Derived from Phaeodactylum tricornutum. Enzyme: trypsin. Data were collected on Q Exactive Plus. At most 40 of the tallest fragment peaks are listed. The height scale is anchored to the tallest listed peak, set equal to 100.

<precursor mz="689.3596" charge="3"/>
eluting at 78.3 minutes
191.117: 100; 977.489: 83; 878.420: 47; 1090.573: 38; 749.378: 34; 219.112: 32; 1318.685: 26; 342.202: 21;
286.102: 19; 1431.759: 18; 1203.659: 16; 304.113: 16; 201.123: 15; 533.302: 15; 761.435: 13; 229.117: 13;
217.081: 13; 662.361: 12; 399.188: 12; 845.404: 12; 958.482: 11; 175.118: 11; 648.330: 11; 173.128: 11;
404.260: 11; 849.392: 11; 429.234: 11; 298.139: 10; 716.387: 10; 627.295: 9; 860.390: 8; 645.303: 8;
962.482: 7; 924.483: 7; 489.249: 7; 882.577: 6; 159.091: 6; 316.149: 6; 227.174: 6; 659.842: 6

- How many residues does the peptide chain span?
  18 amino acid residues.

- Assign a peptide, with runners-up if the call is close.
  AFTDSILDLIVETDETRK
P(correct): 0.99

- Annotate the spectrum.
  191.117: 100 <a2>; 977.489: 83 <y8>; 878.420: 47 <y7>; 1090.573: 38 <y9>; 749.378: 34 <y6>; 219.112: 32 <b2>; 1318.685: 26 <y11>; 342.202: 21 <int(ILD)>;
286.102: 19 <int(TDS-H2O)>; 1431.759: 18 <y12>; 1203.659: 16 <y10>; 304.113: 16 <int(TDS)>; 201.123: 15 <int(SI)>; 533.302: 15 <y4>; 761.435: 13 <unassigned>; 229.117: 13 <int(LD)>;
217.081: 13 <int(TD)>; 662.361: 12 <unassigned>; 399.188: 12 <unassigned>; 845.404: 12 <b8-H2O>; 958.482: 11 <b9-H2O>; 175.118: 11 <unassigned>; 648.330: 11 <y5>; 173.128: 11 <int(SI-CO)>;
404.260: 11 <y3>; 849.392: 11 <unassigned>; 429.234: 11 <int(DSIL)>; 298.139: 10 <int(DSI-H2O)>; 716.387: 10 <y12^2>; 627.295: 9 <unassigned>; 860.390: 8 <unassigned>; 645.303: 8 <unassigned>;
962.482: 7 <unassigned>; 924.483: 7 <y16^2>; 489.249: 7 <y8^2>; 882.577: 6 <unassigned>; 159.091: 6 <unassigned>; 316.149: 6 <int(DSI)>; 227.174: 6 <int(IL)>; 659.842: 6 <y11^2>

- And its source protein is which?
  Glutamate/phenylalanine/leucine/valine/L-tryptophan dehydrogenase C-terminal domain-containing protein (PHATRDRAFT_45239, B7FWY4), residues 635 to 652.

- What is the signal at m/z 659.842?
  The signal at m/z 659.842 corresponds to y11^2, namely the last 11 residues (DLIVETDETRK), charge 2+.